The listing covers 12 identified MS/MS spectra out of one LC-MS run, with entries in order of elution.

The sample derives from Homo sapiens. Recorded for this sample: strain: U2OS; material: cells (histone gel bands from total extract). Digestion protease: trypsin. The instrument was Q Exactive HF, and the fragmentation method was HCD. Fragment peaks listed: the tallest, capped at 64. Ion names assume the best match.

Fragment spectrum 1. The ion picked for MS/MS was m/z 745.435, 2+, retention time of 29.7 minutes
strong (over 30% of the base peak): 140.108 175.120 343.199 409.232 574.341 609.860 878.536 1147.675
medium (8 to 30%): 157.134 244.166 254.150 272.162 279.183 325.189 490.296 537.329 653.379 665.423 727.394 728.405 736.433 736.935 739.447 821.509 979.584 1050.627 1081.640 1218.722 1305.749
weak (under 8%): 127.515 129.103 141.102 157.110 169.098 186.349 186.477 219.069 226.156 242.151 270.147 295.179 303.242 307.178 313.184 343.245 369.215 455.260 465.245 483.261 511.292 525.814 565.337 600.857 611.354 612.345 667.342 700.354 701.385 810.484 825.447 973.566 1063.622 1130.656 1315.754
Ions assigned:
internal AP-CO 141.102
y1-H2O 157.110
a1 157.134
internal AP 169.098
y1 175.120
internal KP 226.156
a2 244.166
b2-H2O 254.150
internal PAT 270.147
b2 272.162
b3-H2O 325.189
b3 343.199
y3 409.232
internal PATGGV 483.261
y9^2 490.296
b5 511.292
y10^2 525.814
y4 537.329
y11-H2O^2 565.337
y11^2 574.341
y12-H2O^2 600.857
y12^2 609.860
y13^2 653.379
y5 665.423
p-H2O^2 736.433
p-H2O^2 isotope 736.935
y7 821.509
b9 825.447
y8 878.536
y9 979.584
y10 1050.627
b11-H2O 1063.622
b11 1081.640
y11-NH3 1130.656
y11 1147.675
y12 1218.722
y13 1305.749
b13 1315.754
Possible identities:
1. K[+56.0262]SAPATGGVKKPHR - very likely, 85%
2. something unlisted - long shot, 15%
PTMs: propionylation on K1; Order taken from the database: G8-V9, P12-H13

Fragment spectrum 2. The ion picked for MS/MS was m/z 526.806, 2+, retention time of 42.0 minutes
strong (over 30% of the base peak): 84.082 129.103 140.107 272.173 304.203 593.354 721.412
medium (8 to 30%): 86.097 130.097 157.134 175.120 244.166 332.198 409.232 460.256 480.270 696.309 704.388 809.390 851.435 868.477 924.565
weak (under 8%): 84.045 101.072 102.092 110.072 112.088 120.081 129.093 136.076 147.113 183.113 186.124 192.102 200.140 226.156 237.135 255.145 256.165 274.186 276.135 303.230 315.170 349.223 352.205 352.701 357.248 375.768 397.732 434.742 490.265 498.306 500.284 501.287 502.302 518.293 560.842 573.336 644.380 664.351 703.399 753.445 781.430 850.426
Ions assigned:
immonium Q-NH3 84.045
immonium L/I 86.097
immonium Q 101.072
immonium H 110.072
immonium R-NH3 112.088
immonium F 120.081
a1 157.134
y1 175.120
y2-NH3 255.145
y2 272.173
internal FQ 276.135
a2 304.203
b2-NH3 315.170
b2 332.198
y6-NH3^2 352.701
y3 409.232
y7^2 434.742
b3 460.256
y4 480.270
p-NH3^2 518.293
b4 573.336
y5 593.354
b5 644.380
y6-NH3 704.388
y6 721.412
a6 753.445
b6 781.430
y7 868.477
Possible identities:
1. K[+56.0262]FQLAHPR - very likely, 90%
PTMs: propionylation on K1; Source protein: Proline-rich protein 11 (PRR11, Q96HE9); Protein's organism: Homo sapiens; Order taken from the database: none

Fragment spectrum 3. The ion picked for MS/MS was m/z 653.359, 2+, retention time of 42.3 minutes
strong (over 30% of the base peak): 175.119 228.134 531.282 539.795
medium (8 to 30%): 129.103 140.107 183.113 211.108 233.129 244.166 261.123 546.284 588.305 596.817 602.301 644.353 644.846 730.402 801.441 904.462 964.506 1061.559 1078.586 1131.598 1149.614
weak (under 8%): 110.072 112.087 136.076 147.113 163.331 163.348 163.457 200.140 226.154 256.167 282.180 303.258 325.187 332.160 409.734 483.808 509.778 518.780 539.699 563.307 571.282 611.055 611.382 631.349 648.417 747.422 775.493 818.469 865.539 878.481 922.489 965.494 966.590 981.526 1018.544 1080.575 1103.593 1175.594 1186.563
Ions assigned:
immonium R-NH3 112.087
immonium Y 136.076
y1 175.119
a2 200.140
b2-NH3 211.108
b2 228.134
internal PY-CO 233.129
internal AK[+56.0262] 256.167
internal PY 261.123
b3 325.187
internal PYA 332.160
y6^2 409.734
y8-NH3^2 531.282
y8^2 539.795
y4-NH3 546.284
y4 563.307
y9-NH3^2 588.305
y9^2 596.817
p-H2O^2 644.353
p-NH3^2 644.846
y5-NH3 730.402
y5 747.422
y6-NH3 801.441
y6 818.469
y7-NH3 964.506
y7 981.526
y8-NH3 1061.559
y8 1078.586
b9 1131.598
y9-NH3 1175.594
Possible identities:
1. LNPYAK[+56.0262]TMRR - very likely, 90%
PTMs: propionylation on K6; Source protein: Large ribosomal subunit protein uL4 (RPL4, P36578); Protein's organism: Homo sapiens; Order taken from the database: T7-R9

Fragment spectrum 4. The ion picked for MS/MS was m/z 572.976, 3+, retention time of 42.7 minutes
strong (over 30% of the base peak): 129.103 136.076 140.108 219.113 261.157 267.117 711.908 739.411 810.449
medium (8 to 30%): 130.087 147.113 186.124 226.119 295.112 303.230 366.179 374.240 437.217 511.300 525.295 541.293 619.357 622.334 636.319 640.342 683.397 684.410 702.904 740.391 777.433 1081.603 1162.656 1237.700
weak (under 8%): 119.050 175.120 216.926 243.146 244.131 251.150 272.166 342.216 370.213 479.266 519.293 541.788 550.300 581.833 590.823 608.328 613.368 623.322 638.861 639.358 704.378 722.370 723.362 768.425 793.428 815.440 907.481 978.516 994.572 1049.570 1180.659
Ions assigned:
y1-H2O 129.103
y1-NH3 130.087
immonium Y 136.076
y1 147.113
internal GK 186.124
y2-H2O 243.146
y2-NH3 244.131
internal HI 251.150
y2 261.157
a2 267.117
b2 295.112
internal GKGV 342.216
internal VEH 366.179
y6^2 370.213
y3 374.240
internal AVEH 437.217
internal VEHI 479.266
y4 511.300
y10-H2O^2 581.833
a6 608.328
y11^2 619.357
y5-H2O 622.334
y5-NH3 623.322
b6 636.319
y5 640.342
y12^2 683.397
y13-H2O^2 702.904
y13^2 711.908
y6 739.411
y14-H2O^2 768.425
y14^2 777.433
y7-NH3 793.428
y7 810.449
b8 907.481
b9 978.516
y8 994.572
y9 1081.603
y10-H2O 1162.656
y10 1180.659
y11 1237.700
Possible identities:
1. YMGKGVSK[+56.0262]AVEHINK - very likely, 90%
PTMs: propionylation on K8; Source protein: Alpha-enolase (ENO1, P06733); Protein's organism: Homo sapiens; Order taken from the database: none

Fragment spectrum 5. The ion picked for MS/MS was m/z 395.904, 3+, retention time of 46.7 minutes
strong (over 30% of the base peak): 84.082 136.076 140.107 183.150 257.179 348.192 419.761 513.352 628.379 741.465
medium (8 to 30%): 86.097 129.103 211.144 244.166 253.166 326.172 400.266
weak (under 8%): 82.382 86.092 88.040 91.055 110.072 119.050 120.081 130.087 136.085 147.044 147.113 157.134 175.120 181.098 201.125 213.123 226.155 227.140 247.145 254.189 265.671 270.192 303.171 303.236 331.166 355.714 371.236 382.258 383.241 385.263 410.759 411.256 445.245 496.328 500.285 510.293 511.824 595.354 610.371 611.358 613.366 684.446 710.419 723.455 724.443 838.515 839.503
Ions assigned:
immonium K-NH3 84.082
immonium L/I 86.097
immonium D 88.040
y1-H2O 129.103
y1-NH3 130.087
immonium Y 136.076
y1 147.113
internal PL-CO 183.150
internal PL 211.144
y2-H2O 226.155
y2-NH3 227.140
y2 244.166
y4^2 257.179
internal LR 270.192
internal PLD 326.172
b2-NH3 331.166
b2 348.192
y6^2 371.236
y3-H2O 382.258
y3-NH3 383.241
y3 400.266
y7-H2O^2 410.759
y7^2 419.761
b3 445.245
y4-NH3 496.328
internal K[+56.0262]PLD 510.293
y8^2 511.824
y4 513.352
internal PLDLR 595.354
y5-H2O 610.371
y5-NH3 611.358
y5 628.379
y6-H2O 723.455
y6-NH3 724.443
y6 741.465
y7 838.515
Possible identities:
1. YK[+56.0262]PLDLRPK - very likely, 90%
PTMs: propionylation on K2; Source protein: Large ribosomal subunit protein uL29 (RPL35, P42766); Protein's organism: Homo sapiens; Order taken from the database: none

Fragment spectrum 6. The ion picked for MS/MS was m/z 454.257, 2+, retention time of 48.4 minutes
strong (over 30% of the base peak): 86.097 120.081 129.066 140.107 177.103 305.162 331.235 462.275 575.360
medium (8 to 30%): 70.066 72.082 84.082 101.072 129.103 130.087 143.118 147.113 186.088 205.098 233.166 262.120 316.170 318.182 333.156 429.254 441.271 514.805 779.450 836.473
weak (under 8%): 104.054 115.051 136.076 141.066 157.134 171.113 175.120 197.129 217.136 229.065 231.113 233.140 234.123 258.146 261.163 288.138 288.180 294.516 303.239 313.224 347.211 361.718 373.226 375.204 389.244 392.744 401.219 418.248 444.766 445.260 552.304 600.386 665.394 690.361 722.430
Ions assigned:
immonium K-NH3 84.082
immonium L/I 86.097
a2 101.072
immonium M 104.054
internal GG 115.051
immonium F 120.081
b2 129.066
y1-H2O 129.103
y1-NH3 130.087
y1 147.113
internal GF-CO 177.103
b3 186.088
internal GF 205.098
internal GGF 262.120
y4^2 288.180
a4 305.162
y2-H2O 313.224
internal MK[+56.0262] 316.170
internal GFL 318.182
y2 331.235
b4 333.156
y5^2 361.718
internal GGFL 375.204
internal LMK[+56.0262] 429.254
y3 462.275
y4 575.360
y5 722.430
y6 779.450
y7 836.473
Possible identities:
1. AGGFLMK[+56.0262]K - very likely, 90%
PTMs: propionylation on K7; Source protein: Phosphoglycerate kinase 1 (PGK1, P00558); Protein's organism: Homo sapiens; Order taken from the database: none

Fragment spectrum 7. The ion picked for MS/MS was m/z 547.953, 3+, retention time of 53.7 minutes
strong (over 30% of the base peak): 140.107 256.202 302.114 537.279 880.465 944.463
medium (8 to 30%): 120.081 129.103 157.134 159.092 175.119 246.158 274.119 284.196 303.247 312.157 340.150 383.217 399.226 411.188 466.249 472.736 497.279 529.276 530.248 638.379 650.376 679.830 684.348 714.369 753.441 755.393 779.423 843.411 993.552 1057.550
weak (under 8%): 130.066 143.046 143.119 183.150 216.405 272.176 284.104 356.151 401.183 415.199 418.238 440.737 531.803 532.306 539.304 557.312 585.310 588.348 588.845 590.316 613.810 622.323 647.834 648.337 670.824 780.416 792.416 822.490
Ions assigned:
a1 157.134
immonium W 159.092
y1 175.119
y2 246.158
a2 256.202
b2 284.196
y3 383.217
b3 399.226
internal VDW 401.183
internal DWL 415.199
y7-CH4SO^2 440.737
y7^2 472.736
y8-CH4SO^2 497.279
y8^2 529.276
y4 530.248
a4 557.312
b4 585.310
y9-CH4SO^2 590.316
y9-NH3^2 613.810
y9^2 622.323
y10-CH4SO^2 647.834
y10-CH4SO^2 isotope 648.337
y5-CH4SO 650.376
y10-H2O^2 670.824
y10^2 679.830
y5 714.369
y6-CH4SO 779.423
y6 843.411
y7-CH4SO 880.465
y7 944.463
y8-CH4SO 993.552
y8 1057.550
Possible identities:
1. K[+56.0262]VDWLTEK[+56.0262]M[+15.9949]HAR - very likely, 90%
PTMs: propionylation on K1, propionylation on K8 and oxidation on M9; Order taken from the database: K1-V2

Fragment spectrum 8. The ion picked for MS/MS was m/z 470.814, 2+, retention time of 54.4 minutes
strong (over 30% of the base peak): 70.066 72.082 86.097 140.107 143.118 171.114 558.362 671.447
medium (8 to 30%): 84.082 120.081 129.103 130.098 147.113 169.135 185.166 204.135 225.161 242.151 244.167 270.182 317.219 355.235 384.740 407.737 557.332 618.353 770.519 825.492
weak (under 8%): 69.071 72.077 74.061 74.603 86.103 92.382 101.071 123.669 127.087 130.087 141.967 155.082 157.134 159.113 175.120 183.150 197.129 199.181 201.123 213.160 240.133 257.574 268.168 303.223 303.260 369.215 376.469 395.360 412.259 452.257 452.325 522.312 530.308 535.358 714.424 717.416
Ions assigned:
immonium V 72.082
immonium K-NH3 84.082
immonium L/I 86.097
y1-H2O 129.103
y1-NH3 130.087
a2 143.118
y1 147.113
b2 171.114
internal LV-CO 185.166
y2 204.135
internal LV 213.160
internal GK[+56.0262] 242.151
b3 270.182
y3 317.219
internal LGK[+56.0262] 355.235
internal GK[+56.0262]LG 412.259
y5 558.362
y6 671.447
y7 770.519
Possible identities:
1. GLVLGK[+56.0262]LGK - very likely, 90%
PTMs: propionylation on K6; Source protein: Puromycin-sensitive aminopeptidase (NPEPPS, P55786); Protein's organism: Homo sapiens; Order taken from the database: G1-L2, G5-K6

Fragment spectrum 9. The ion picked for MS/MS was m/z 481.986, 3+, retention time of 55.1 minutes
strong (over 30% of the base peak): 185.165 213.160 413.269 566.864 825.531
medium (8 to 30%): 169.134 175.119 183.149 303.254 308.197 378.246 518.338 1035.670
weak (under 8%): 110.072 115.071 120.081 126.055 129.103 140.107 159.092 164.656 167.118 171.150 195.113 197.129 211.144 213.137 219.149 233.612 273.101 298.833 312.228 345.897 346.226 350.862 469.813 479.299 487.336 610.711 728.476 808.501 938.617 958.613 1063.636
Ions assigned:
internal PP-CO 167.118
internal VP-CO 169.134
y1 175.119
internal PL-CO 183.149
a2 185.165
internal PP 195.113
internal VP 197.129
internal PL 211.144
b2 213.160
internal PPL 308.197
b3 312.228
y10^3 378.246
y7^2 413.269
y8^2 469.813
y4 487.336
y9^2 518.338
y10^2 566.864
y6 728.476
y7-NH3 808.501
y7 825.531
y8 938.617
y9 1035.670
Possible identities:
1. IVVPPLPGK[+56.0262]ALKR - very likely, 85%
2. something unlisted - long shot, 15%
PTMs: propionylation on K9; Source protein: Sorting nexin-12 (SNX12, Q9UMY4); Protein's organism: Homo sapiens; Order taken from the database: I1-V2, G8-K9, A10-K12

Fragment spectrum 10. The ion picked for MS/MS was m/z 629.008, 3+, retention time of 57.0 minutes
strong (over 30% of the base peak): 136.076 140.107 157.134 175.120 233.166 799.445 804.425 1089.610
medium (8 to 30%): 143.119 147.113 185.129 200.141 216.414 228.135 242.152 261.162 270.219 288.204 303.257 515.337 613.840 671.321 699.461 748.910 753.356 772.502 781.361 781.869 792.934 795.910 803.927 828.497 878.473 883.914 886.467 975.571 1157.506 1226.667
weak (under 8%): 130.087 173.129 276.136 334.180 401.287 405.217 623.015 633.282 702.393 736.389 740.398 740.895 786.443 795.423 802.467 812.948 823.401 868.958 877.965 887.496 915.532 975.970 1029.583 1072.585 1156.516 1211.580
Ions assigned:
y1 175.120
internal NL-CO 200.141
internal NL 228.135
a2 233.166
b2 261.162
internal FQ 276.136
y2 288.204
y3 401.287
y4 515.337
y9^2 613.840
p-H2O^3 623.015
y5 699.461
y12-NH3^2 740.398
y12-NH3^2 isotope 740.895
y12^2 748.910
y13-H2O^2 803.927
y13-NH3^2 804.425
y13^2 812.948
y6 828.497
y14-NH3^2 877.965
y14-NH3^2 isotope 878.473
y14^2 886.467
y7 975.571
y8-NH3 1072.585
y8 1089.610
y9 1226.667
Possible identities:
1. IFQGNVHNFEK[+56.0262]NLLR - very likely, 90%
PTMs: propionylation on K11; Source protein: U5 small nuclear ribonucleoprotein 40 kDa protein (SNRNP40, Q96DI7); Protein's organism: Homo sapiens; Order taken from the database: G4-V6

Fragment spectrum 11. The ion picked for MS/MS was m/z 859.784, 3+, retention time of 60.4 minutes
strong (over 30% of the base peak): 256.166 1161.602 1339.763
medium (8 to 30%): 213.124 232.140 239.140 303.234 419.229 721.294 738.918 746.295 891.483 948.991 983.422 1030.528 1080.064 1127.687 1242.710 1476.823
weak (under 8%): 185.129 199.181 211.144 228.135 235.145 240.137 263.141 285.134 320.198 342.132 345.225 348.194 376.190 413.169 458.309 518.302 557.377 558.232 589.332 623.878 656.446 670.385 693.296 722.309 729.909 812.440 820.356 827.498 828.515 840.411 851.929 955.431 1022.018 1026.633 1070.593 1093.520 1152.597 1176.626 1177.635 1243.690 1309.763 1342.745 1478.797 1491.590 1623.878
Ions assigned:
y2 232.140
internal YV-CO 235.145
b2-NH3 239.140
b2 256.166
internal YV 263.141
internal FH 285.134
internal K[+56.0262]Y-CO 320.198
y3 345.225
internal K[+56.0262]Y 348.194
b3 419.229
y4 458.309
b4 518.302
y5 557.377
y6 656.446
y12^2 670.385
y13-H2O^2 729.909
y13^2 738.918
y14^2 812.440
y16^2 891.483
y17^2 948.991
y18-NH3^2 1022.018
y9 1026.633
y18^2 1030.528
y19^2 1080.064
y10 1127.687
y20-H2O^2 1152.597
y20^2 1161.602
y11 1242.710
y12 1339.763
y13 1476.823
y14 1623.878
Possible identities:
1. AK[+56.0262]YVYDSAFHPDTGEK[+56.0262]VVLIGR - very likely, 90%
PTMs: propionylation on K2 and propionylation on K16; Source protein: Sideroflexin-3 (SFXN3, Q9BWM7); Protein's organism: Homo sapiens; Order taken from the database: A1-K2, S7-A8, G14-K16, G21-R22

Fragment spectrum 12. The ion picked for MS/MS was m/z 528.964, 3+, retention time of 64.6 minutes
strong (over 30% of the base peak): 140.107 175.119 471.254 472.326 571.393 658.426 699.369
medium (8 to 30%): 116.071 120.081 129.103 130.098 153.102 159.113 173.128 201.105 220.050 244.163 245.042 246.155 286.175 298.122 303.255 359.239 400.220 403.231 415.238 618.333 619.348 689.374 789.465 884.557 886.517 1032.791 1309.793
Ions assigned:
y1 175.119
y2 246.155
b2 286.175
y3 359.239
b3 400.220
b4 471.254
y4 472.326
y5 571.393
y6 658.426
b6 699.369
y7 789.465
y8 886.517
Possible identities:
1. TK[+56.0262]NALDPMSVLLAR - very likely, 90%
PTMs: propionylation on K2; Source protein: Lysosomal Pro-X carboxypeptidase (PRCP, P42785); Protein's organism: Homo sapiens; Order taken from the database: T1-K2, L5-D6